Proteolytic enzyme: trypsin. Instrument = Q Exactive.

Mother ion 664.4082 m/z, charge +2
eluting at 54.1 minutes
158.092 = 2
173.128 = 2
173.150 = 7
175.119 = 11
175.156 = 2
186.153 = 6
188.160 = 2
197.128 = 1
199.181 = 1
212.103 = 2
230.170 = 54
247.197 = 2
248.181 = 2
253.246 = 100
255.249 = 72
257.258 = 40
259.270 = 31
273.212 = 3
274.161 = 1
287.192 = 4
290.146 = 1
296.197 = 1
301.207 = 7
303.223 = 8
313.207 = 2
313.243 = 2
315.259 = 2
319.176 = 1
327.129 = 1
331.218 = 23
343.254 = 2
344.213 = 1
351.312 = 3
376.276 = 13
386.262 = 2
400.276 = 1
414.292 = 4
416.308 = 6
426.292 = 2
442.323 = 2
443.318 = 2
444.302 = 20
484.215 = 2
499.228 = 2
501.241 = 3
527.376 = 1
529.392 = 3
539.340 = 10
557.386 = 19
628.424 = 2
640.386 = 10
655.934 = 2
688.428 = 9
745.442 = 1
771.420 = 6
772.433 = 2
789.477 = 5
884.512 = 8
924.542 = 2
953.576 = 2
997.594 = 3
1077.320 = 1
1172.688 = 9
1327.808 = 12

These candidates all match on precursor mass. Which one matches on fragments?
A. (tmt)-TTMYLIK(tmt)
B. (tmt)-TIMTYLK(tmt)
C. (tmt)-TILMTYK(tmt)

Answer: C
Matches (b and y ions) = 3 for A, 5 for B and 11 for C.

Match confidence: 0.99
Peaks accounted for:
230.17: intact tag
331.22: b1
444.30: b2
557.39: b3
376.28: y1
1327.81: precursor
640.39: y3
539.34: y2
688.43: b4
884.51: y5
303.22: a1
771.42: y4
416.31: a2
789.48: b5
997.59: y6
529.39: a3
426.29: b2-H2O